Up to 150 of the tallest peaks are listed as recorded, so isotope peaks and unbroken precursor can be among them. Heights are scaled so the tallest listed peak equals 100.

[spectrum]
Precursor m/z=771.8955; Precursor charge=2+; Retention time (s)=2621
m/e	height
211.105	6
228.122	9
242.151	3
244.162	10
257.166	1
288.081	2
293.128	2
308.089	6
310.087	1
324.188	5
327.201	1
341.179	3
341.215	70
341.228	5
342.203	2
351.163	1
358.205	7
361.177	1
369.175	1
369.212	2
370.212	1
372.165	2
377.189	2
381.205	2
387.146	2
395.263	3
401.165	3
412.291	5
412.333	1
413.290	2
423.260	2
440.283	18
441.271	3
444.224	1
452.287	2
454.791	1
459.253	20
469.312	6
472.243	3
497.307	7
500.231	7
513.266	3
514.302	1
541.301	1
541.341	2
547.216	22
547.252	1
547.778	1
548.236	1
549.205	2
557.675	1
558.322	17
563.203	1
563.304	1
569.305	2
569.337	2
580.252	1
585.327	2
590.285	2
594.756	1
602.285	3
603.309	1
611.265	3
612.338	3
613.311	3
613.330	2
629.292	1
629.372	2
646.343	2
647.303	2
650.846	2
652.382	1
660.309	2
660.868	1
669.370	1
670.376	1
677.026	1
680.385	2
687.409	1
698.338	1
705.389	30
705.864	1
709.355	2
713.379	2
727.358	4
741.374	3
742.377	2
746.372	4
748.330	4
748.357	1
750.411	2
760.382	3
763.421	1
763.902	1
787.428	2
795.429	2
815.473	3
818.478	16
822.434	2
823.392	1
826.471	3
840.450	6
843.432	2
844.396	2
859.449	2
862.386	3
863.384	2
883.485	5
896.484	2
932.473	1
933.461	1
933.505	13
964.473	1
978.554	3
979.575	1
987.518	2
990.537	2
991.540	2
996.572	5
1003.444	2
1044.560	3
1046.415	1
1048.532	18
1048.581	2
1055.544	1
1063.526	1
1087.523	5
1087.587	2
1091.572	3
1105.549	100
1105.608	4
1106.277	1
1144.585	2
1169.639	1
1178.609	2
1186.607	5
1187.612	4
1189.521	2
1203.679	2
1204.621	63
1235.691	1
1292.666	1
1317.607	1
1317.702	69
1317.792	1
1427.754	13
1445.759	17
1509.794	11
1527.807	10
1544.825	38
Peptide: VLLDVSAQGLPAAC[Carbamidomethyl]E [70%]
Fragment annotation: 308.089 (y2), 423.260 (b4-18), 441.271 (b4), 547.216 (y5), 660.309 (y6), 680.385 (b7-18), 826.471 (b8), 883.485 (b9), 978.554 (b10-18), 996.572 (b10), 1003.444 (y10), 1235.691 (b13)

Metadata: The sample derives from Caulobacter vibrioides NA1000. Experimental condition: strain: NA1000; medium: PYE. Digestion of the proteins employed trypsin. Acquisition instrument: timsTOF Pro.